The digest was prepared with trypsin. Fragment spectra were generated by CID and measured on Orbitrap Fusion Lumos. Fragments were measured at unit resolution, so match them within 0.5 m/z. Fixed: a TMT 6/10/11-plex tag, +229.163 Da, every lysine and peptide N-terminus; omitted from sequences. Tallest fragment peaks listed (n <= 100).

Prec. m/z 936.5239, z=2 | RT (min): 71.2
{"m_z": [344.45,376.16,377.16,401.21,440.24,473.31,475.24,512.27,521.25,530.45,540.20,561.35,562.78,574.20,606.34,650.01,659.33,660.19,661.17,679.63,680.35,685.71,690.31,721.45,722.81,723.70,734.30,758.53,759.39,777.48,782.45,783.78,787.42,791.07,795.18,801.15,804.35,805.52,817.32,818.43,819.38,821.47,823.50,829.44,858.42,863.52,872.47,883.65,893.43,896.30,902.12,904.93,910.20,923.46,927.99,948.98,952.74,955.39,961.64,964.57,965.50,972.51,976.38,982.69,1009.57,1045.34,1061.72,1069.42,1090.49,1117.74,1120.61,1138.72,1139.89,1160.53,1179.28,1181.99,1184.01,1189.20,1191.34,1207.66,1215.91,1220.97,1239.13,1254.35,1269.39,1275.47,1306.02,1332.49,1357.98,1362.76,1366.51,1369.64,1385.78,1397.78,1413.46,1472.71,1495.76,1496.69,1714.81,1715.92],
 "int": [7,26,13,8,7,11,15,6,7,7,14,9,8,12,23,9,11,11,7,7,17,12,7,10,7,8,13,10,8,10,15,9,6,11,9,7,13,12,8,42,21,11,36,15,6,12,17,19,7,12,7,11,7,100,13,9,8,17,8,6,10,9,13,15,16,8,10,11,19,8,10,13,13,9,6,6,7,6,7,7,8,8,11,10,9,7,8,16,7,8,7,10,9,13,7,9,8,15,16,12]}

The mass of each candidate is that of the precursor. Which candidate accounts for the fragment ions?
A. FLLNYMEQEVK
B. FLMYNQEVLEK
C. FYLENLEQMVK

The answer is C, FYLENLEQMVK.

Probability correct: 99%
Ion assignments: 376.16 -> y1; 606.34 -> y3; 1090.49 -> y7; 1009.57 -> b6; 1496.69 -> b10; 782.45 -> b4; 475.24 -> y2; 540.20 -> b2; 734.30 -> y4; 976.38 -> y6; 377.16 -> b1; 896.30 -> b5; 863.52 -> y5; 1369.64 -> a9; 1495.76 -> y10; 512.27 -> a2